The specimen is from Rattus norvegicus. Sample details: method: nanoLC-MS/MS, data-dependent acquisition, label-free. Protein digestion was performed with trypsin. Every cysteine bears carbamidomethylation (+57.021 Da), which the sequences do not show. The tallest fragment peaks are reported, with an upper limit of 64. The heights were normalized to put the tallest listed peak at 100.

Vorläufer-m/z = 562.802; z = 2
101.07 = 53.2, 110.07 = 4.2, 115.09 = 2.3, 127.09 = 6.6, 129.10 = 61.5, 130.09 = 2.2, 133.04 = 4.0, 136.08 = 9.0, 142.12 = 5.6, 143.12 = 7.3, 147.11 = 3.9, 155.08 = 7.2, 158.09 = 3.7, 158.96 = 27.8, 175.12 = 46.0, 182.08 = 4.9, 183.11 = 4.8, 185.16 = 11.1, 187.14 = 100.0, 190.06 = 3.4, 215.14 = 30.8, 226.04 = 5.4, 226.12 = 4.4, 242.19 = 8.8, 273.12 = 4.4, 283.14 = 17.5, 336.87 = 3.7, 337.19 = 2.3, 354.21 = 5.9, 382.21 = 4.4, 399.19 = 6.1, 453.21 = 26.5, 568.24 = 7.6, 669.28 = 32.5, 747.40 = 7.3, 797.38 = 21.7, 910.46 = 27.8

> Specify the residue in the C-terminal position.
R, that is, arginine.

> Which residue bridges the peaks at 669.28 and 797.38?
The spacing of 128.10 matches lysine (K), whose residue mass is 128.09.

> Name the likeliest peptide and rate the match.
TILKTDYDR
Match probability: 99%

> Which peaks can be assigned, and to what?
136.08 imm(Y); 158.09 y1-NH3; 175.12 y1; 187.14 a2; 215.14 b2; 242.19 int. LK; 273.12 y2-NH3; 399.19 y6(2+); 453.21 y3; 568.24 y4; 669.28 y5; 797.38 y6; 910.46 y7